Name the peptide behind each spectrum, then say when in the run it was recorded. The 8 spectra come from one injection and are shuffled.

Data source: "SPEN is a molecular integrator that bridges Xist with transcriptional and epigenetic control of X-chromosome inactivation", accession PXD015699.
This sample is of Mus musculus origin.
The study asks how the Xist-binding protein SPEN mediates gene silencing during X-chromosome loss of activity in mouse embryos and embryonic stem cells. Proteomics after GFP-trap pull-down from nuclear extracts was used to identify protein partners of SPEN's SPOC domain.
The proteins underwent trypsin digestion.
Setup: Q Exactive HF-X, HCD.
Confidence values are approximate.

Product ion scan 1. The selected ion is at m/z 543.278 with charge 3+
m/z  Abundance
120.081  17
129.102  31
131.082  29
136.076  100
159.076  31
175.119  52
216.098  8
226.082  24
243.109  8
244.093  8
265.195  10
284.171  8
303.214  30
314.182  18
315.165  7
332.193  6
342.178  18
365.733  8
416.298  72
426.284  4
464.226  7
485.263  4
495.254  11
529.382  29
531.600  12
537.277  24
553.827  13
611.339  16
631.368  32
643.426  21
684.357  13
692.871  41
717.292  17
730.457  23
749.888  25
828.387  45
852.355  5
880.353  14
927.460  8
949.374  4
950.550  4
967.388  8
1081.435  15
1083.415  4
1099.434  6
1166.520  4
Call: ENYDRGYSNLLKR, probability 99%
Fragment matches:
- 136.08: imm(Y)
- 175.12: y1
- 216.10: a2
- 226.08: b2-18
- 244.09: b2
- 265.20: y4(2+)
- 303.21: y2
- 365.73: y6(2+)
- 416.30: y3
- 464.23: internal RGYS
- 529.38: y4
- 537.28: parent-18(3+)
- 553.83: y9(2+)
- 611.34: y10(2+)
- 643.43: y5
- 684.36: y11-17(2+)
- 692.87: y11(2+)
- 717.29: b6-18
- 730.46: y6
- 749.89: y12(2+)
- 880.35: b7-18
- 950.55: y8
- 967.39: b8-18
- 1081.44: b9-18
Probable second peptide in the scan: SAVGFEYQGK [z=2] - b2 159.08, b4 315.17, y3 332.19, y4 495.25, y7 828.39, y8 927.46
Recorded at 39.6 min

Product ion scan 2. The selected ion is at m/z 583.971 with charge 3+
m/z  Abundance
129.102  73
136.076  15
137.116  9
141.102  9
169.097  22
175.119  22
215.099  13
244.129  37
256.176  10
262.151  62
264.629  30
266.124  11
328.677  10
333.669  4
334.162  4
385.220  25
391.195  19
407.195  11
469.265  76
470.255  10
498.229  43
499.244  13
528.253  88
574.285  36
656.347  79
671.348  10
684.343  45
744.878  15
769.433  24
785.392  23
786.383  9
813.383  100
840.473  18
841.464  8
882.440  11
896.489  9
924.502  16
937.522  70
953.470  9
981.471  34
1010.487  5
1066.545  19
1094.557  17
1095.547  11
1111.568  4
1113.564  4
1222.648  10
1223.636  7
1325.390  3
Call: RVENGQEPAIKHESR, probability 99%
Fragment matches:
- 141.10: internal PA-28
- 169.10: internal PA
- 175.12: y1
- 256.18: b2
- 262.15: y2
- 264.63: y4(2+)
- 328.68: y5(2+)
- 333.67: b6-18(2+)
- 334.16: b6-17(2+)
- 385.22: b3
- 391.20: y3
- 407.20: b7(2+)
- 469.27: y8(2+)
- 528.25: y4
- 656.35: y5
- 671.35: b12-18(2+)
- 684.34: b6
- 744.88: b13(2+)
- 769.43: y6
- 785.39: a7
- 813.38: b7
- 840.47: y7
- 937.52: y8
- 981.47: b9
- 1094.56: b10
- 1222.65: b11
Recorded at 19.5 min

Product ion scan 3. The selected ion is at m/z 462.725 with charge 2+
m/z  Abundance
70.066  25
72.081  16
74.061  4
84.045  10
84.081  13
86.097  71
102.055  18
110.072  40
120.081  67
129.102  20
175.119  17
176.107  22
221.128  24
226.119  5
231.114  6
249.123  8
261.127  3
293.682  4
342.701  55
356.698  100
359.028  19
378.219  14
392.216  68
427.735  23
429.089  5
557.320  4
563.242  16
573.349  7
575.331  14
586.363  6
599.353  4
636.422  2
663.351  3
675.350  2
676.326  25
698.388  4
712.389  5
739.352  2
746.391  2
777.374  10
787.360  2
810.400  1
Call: FTISGDER, probability 95%
Fragment matches:
- 74.06: imm(T)
- 84.05: imm(E-18)
- 86.10: imm(L/I)
- 102.06: imm(E)
- 120.08: imm(F)
- 175.12: y1
- 221.13: a2
- 231.11: b2-18
- 249.12: b2
- 563.24: y5
- 676.33: y6
- 777.37: y7
Recorded at 36.8 min

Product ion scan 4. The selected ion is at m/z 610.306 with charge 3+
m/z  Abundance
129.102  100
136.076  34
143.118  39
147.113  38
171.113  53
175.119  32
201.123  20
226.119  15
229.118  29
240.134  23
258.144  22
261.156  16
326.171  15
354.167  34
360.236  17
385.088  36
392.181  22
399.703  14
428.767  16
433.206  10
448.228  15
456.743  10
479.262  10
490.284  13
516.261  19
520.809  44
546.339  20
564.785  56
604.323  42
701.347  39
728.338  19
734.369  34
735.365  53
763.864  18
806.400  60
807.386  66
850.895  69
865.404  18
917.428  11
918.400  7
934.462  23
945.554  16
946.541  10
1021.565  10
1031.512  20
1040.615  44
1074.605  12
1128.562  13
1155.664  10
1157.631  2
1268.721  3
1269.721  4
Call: KEEKADPPQAMNALMR, probability 99%
Fragment matches:
- 175.12: y1
- 240.13: b2-18
- 258.14: b2
- 399.70: b7(2+)
- 448.23: b8(2+)
- 490.28: y4
- 516.26: y9(2+)
- 564.79: y10(2+)
- 604.32: y5
- 701.35: b6
- 735.37: y6
- 806.40: y7
- 917.43: y8-17
- 934.46: y8
- 1031.51: y9
- 1128.56: y10
Recorded at 40.6 min

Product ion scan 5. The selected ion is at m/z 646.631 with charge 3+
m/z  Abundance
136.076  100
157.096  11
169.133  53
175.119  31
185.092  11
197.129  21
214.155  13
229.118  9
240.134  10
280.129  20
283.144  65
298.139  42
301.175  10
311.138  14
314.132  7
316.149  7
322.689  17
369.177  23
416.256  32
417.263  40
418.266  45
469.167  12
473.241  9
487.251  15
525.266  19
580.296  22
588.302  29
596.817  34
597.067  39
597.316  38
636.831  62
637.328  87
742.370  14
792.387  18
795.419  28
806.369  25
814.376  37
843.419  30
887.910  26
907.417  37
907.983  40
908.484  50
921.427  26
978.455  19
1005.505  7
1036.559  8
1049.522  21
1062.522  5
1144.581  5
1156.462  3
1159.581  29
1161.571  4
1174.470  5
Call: YFESDHPGPGSYPSNRK, probability 99%
Fragment matches:
- 136.08: imm(Y)
- 283.14: a2
- 301.18: y5(2+)
- 311.14: b2
- 417.26: y3
- 469.17: internal ESDH
- 580.30: y11(2+)
- 814.38: y15(2+)
- 887.91: y16(2+)
- 1005.51: y9
- 1062.52: y10
- 1156.46: b11-18
- 1159.58: y11
- 1174.47: b11
Recorded at 30.8 min

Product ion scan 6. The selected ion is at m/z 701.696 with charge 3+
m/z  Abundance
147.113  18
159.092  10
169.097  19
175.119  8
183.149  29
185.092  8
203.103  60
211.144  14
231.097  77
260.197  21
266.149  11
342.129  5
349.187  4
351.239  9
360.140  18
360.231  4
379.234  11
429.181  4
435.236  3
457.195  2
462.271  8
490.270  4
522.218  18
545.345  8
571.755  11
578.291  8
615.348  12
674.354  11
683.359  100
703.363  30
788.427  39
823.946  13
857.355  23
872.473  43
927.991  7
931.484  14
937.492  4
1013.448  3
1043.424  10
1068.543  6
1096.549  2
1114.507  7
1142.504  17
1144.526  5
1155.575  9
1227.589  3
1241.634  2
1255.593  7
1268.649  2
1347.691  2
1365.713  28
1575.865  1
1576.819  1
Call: TEEPAPIPISHSAASPQGSVK, probability 99%
Fragment matches:
- 147.11: y1
- 169.10: internal PA
- 183.15: internal PI-28
- 185.09: internal SP
- 203.10: a2
- 211.14: internal PI
- 231.10: b2
- 266.15: internal PAP
- 342.13: b3-18
- 360.14: b3
- 379.23: internal PAPI
- 435.24: internal PISH
- 457.20: b4
- 578.29: y12(2+)
- 615.35: y6
- 674.35: y14-18(2+)
- 683.36: y14(2+)
- 788.43: y16(2+)
- 823.95: y17(2+)
- 872.47: y18(2+)
- 927.99: y19-18(2+)
- 931.48: y10
- 1068.54: y11
- 1155.58: y12
- 1268.65: y13
- 1347.69: y14-18
- 1365.71: y14
Recorded at 43.6 min

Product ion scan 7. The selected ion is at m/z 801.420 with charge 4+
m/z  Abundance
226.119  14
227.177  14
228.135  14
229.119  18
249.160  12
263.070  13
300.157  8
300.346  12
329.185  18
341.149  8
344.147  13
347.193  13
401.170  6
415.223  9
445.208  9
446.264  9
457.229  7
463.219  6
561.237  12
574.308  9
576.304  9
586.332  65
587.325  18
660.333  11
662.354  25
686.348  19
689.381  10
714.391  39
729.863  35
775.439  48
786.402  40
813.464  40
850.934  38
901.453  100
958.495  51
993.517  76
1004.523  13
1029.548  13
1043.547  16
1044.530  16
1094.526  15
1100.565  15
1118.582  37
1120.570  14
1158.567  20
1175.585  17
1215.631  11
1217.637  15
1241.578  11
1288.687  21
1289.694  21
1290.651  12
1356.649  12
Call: AKDFSLILDDVAITELSFSREYTAAVEAK, probability 99%
Fragment matches:
- 227.18: internal LI
- 229.12: internal LD
- 300.16: internal AVE
- 329.19: y3-18
- 344.15: internal LDD
- 347.19: y3
- 401.17: internal DDVA
- 415.22: internal AITE
- 445.21: b4-17
- 446.26: y4
- 457.23: internal ILDD
- 463.22: internal DFSL
- 662.35: b6
- 686.35: y12(2+)
- 689.38: y7
- 729.86: y13(2+)
- 775.44: b7
- 786.40: y14(2+)
- 850.93: y15(2+)
- 901.45: y16(2+)
- 993.52: y18(2+)
- 1044.53: y28(3+)
- 1100.57: y20(2+)
- 1118.58: b10
- 1120.57: y10-17
- 1217.64: b11
- 1288.69: b12
- 1289.69: b12 M+1
Recorded at 98.2 min

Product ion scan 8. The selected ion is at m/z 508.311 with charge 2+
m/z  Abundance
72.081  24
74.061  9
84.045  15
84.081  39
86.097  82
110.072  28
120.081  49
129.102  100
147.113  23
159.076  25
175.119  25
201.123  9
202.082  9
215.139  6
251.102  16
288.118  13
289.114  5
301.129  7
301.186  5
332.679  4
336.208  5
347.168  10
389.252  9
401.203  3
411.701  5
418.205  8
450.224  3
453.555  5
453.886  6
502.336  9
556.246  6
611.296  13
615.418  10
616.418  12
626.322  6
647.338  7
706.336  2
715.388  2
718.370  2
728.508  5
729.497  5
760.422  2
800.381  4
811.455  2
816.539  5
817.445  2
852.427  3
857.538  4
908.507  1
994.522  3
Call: SAELLLGKGK, probability 99%
Fragment matches:
- 84.05: imm(E-18)
- 84.08: imm(K-17)
- 86.10: imm(L/I)
- 129.10: y1-18
- 147.11: y1
- 159.08: b2
- 288.12: b3
- 389.25: y4
- 401.20: b4
- 502.34: y5
- 615.42: y6
- 728.51: y7
- 857.54: y8
Recorded at 33.9 min